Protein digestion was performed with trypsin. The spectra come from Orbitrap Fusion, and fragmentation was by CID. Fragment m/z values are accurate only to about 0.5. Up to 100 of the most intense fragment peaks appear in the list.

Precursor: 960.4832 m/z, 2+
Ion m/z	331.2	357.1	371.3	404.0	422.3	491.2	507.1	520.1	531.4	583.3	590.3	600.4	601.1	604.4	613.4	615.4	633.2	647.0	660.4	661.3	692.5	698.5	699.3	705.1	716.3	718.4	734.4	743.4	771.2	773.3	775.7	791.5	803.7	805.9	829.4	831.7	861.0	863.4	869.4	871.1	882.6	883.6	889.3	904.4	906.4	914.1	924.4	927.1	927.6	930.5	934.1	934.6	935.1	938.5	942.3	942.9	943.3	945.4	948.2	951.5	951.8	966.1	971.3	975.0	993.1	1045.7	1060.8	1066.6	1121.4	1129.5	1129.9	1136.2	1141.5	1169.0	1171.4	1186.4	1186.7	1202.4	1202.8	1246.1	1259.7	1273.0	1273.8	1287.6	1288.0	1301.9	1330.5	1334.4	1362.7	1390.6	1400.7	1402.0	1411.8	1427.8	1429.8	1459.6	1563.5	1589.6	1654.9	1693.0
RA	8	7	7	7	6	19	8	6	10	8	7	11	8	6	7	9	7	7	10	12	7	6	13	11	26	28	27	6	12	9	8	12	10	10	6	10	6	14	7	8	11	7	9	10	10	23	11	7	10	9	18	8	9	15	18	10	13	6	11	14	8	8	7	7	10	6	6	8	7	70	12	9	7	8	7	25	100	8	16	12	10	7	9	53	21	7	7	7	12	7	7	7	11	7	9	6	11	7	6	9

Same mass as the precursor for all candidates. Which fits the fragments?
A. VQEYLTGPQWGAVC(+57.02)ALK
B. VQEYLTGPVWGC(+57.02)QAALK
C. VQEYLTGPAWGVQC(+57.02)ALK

A - VQEYLTGPQWGAVC(+57.02)ALK. b and y ions matched in the spectrum: 22 for A, 14 for B and 19 for C.

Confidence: confident
Annotated peaks: 1186.7 = y11 | 1129.5 = y10 | 1287.6 = y12 | 718.4 = y7 | 734.4 = b6 | 716.3 = b6-H2O | 491.2 = y4 | 951.5 = precursor-H2O 2+ | 661.3 = y6 | 791.5 = b7 | 1411.8 = b13-H2O | 1259.7 = b11 | 904.4 = y8 | 1693.0 = y15 | 773.3 = b7-H2O | 615.4 = b5-H2O | 1429.8 = b13 | 1202.4 = b10 | 331.2 = y3 | 357.1 = b3 | 1400.7 = y13 | 633.2 = b5 | 1330.5 = b12 | 590.3 = y5 | 520.1 = b4